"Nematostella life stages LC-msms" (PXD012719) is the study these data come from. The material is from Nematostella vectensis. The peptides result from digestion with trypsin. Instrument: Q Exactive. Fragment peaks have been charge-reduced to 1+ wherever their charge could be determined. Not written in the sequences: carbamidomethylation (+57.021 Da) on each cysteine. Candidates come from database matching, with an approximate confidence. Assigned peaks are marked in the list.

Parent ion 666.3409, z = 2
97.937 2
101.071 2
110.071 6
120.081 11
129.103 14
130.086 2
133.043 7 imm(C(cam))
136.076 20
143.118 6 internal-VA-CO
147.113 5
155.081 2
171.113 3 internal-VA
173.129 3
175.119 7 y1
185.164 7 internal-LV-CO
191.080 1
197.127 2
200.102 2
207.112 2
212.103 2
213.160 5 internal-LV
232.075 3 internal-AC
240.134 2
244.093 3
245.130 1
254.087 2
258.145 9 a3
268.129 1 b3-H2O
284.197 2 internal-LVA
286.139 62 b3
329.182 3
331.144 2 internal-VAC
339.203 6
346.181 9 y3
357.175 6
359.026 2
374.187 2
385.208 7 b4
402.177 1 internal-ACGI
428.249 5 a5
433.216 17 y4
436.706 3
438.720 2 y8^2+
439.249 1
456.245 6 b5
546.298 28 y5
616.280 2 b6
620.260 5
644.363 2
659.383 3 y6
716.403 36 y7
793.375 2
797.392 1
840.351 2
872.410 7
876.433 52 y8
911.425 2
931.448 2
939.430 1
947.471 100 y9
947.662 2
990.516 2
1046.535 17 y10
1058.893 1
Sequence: GDLVACGILSGNR
Confidence: 99%
Molecular formula: C54H94N18O19S
Theoretical neutral mass: 1330.6663 Da
Matched intensity: 75%
Cleavages seen: 9 of 12
Protein: Cytoplasmic aconitate hydratase (NEMVEDRAFT_v1g93721, A7RU37)
Neutral mass: 1330.667 Da
Stretches of unproven order: G1-L3, G11-N12